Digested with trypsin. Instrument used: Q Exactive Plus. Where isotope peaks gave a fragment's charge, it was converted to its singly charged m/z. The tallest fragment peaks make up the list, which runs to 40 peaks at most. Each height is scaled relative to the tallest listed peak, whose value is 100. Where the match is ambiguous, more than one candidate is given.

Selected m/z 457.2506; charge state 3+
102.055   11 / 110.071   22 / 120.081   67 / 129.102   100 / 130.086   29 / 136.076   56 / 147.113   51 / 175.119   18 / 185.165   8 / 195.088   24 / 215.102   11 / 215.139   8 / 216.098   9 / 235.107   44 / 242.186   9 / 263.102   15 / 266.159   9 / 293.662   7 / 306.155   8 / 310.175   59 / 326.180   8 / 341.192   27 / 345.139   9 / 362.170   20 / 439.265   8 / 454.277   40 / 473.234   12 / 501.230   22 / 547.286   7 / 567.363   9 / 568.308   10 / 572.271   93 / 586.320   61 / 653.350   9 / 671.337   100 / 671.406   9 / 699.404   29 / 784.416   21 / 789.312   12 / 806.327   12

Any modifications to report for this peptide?
No, there is none to report.

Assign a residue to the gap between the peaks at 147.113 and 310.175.
The match is tyrosine (Y): gap 163.062, residue mass 163.063.

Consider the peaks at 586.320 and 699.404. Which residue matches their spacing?
The spacing comes out at 113.084. That corresponds to leucine or isoleucine (L/I), residue mass 113.084.

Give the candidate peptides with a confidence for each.
IKQSEIVDFYK
Reliability: very high

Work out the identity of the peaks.
Imm-E	102.055
Imm-F	120.081
y1-H2O+	129.102
y1-NH3+	130.086
Imm-Y	136.076
y1+	147.113
int VD	215.102
int QS	216.098
int DF-CO	235.107
b2+	242.186
int DF	263.102
b5++	293.662
y2+	310.175
int QSE	345.139
int VDF	362.170
b4-H2O+	439.265
int KQSE	473.234
b5-H2O+	568.308
y4+	572.271
b5+	586.320
y5+	671.337
a6+	671.406
b6+	699.404
y6+	784.416

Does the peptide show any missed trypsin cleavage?
Cleavage did not occur after K2; the total is 1.